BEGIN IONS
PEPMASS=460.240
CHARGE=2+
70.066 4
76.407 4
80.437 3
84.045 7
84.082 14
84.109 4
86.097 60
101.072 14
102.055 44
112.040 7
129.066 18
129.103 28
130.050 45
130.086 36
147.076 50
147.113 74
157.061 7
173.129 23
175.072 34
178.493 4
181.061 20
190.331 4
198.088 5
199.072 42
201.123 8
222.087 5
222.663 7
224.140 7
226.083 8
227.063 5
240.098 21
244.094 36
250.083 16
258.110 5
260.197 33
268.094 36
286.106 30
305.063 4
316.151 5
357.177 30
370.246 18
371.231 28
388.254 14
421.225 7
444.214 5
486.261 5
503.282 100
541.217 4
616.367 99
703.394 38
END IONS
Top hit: (ac)-SSSLDQLK
Match confidence: confident
Formula: C38H66N10O16 | Calculated mass: 918.4658 Da | Explained intensity: 82% | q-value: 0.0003 | Protein's organism: Verticillium dahliae | Order not fixed by the main ion series: none
Interpreted peaks: 84.05 (immonium Q-NH3) | 84.08 (immonium K-NH3) | 86.10 (immonium L/I) | 101.07 (immonium Q) | 102.06 (a1) | 129.10 (y1-H2O) | 130.05 (b1) | 130.09 (y1-NH3) | 147.08 (internal SS-CO) | 147.11 (y1) | 157.06 (internal SS-H2O) | 173.13 (internal SL-CO) | 175.07 (internal SS) | 199.07 (b2-H2O) | 201.12 (internal SL) | 244.09 (internal DQ) | 260.20 (y2) | 286.11 (b3-H2O) | 316.15 (internal SLD) | 357.18 (internal LDQ) | 370.25 (y3-H2O) | 371.23 (y3-NH3) | 388.25 (y3) | 486.26 (y4-NH3) | 503.28 (y4) | 616.37 (y5) | 703.39 (y6)

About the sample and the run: Sample species: Verticillium dahliae JR2. Sample details: strain: JR2; material: mycelium; medium: potato dextrose medium; time: 5 days growth; extract: GFP-Trap pull-down eluate. The peptides come from proteins digested with trypsin. Mass spectrometer: Q Exactive HF. These are deconvoluted peaks, so an ion of higher charge, the precursor included, can appear at its 1+ m/z.